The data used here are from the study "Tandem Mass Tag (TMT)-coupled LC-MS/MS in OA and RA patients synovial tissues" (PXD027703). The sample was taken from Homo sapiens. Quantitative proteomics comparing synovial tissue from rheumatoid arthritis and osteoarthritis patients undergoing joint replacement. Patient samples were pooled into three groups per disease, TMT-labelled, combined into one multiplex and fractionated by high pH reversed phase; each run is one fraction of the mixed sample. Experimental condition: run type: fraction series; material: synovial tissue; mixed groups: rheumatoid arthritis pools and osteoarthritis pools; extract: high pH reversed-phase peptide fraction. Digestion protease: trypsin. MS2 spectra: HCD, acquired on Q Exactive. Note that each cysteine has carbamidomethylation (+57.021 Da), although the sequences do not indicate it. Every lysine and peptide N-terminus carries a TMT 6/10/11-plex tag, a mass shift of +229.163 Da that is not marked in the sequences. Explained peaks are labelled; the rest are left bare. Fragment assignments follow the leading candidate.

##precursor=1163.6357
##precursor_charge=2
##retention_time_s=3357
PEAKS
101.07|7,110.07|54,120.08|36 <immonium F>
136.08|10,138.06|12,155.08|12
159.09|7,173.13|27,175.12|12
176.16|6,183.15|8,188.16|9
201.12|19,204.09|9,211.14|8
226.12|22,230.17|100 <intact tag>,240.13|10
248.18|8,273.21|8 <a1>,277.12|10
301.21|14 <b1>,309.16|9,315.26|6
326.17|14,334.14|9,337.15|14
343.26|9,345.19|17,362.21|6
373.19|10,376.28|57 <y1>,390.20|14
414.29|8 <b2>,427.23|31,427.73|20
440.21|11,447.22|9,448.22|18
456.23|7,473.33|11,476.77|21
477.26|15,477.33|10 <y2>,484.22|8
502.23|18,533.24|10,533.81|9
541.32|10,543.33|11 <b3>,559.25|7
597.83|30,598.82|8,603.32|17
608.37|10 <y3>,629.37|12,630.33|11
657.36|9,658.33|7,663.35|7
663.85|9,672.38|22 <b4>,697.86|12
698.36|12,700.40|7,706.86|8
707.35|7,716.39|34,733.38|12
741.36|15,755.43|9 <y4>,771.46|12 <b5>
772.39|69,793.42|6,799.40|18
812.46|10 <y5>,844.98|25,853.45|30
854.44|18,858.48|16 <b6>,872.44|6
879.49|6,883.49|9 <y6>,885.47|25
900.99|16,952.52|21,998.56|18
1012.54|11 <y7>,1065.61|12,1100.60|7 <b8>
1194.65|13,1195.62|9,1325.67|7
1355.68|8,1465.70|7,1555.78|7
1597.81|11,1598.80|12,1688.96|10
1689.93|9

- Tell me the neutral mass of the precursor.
  M = (m/z − 1.00728) × 2 = 2325.257 Da.

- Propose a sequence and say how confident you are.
  ALEEVSIETIEAGFMTK [99%]

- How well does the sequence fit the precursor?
  The expected m/z is 1163.6344, making the error +1.1 ppm.

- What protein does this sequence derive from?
  Isocitrate dehydrogenase [NADP] cytoplasmic (IDH1, O75874), residues 358 to 374.